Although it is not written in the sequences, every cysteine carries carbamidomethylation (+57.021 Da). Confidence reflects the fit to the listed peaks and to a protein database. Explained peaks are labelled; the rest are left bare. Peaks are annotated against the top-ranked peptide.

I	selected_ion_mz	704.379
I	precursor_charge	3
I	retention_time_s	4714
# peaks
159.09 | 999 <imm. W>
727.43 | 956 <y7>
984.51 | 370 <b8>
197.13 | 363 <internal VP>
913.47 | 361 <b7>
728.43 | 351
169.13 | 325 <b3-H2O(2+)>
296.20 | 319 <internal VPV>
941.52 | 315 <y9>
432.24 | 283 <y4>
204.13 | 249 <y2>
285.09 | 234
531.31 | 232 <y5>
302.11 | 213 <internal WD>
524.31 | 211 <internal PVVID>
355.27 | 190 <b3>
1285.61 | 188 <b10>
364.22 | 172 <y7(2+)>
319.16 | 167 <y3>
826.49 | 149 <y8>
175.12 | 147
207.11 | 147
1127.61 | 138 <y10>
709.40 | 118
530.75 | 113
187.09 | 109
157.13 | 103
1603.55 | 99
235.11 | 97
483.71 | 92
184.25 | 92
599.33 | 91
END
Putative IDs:
* KLIEDQWAWDVPVVIDGK (high, 99%)
Modified residues: none
Molecular formula: C99H151N23O28
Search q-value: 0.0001
From protein: Elongation factor 1-gamma (ASPBRDRAFT_132450, A0A1L9UBW1)
Location: 381-398
Organism: Aspergillus brasiliensis
Neutral mass: 2110.115 Da
Stretches of unproven order: K1-I3, E4-W7, P12-V13, G17-K18

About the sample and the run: Species sampled: Aspergillus brasiliensis CBS 101740. The sample: strain: CBS 101740; material: conidia; treatment: untreated control; dose: 0 J/cm2. Protein cleavage by trypsin. Tandem mass spectra were obtained on Q Exactive HF.